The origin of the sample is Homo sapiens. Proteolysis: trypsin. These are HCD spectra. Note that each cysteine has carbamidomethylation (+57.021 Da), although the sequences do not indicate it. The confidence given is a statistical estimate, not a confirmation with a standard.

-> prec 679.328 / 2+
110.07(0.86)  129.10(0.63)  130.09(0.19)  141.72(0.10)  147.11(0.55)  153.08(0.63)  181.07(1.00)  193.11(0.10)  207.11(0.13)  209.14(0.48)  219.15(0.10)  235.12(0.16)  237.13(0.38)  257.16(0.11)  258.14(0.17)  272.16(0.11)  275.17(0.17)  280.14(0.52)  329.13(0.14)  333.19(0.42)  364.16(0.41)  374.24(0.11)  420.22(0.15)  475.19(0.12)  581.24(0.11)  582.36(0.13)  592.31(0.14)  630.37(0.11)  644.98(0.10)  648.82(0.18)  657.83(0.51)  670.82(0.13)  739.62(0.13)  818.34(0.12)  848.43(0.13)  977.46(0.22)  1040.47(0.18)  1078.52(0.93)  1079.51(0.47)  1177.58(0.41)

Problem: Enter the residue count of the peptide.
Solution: Peptide length = 11 residues.

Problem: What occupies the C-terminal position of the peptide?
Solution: Residue: lysine (K).

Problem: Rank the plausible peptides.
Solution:
* (+43.01)-HVTEQQSMVQK, probability 0.99

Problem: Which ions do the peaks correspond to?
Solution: 147.11 (y1+); 275.17 (y2+); 374.24 (y3+); 592.31 (y5+); 848.43 (y7+); 977.46 (y8+); 1078.52 (y9+); 1177.58 (y10+); 181.07 (b1+); 280.14 (b2+); 129.10 (y1-H2O+); 130.09 (y1-NH3+); 257.16 (y2-H2O+); 258.14 (y2-NH3+); 153.08 (a1+); 670.82 (parent-NH3++); 475.19 (int. QQSM); 110.07 (imm. H)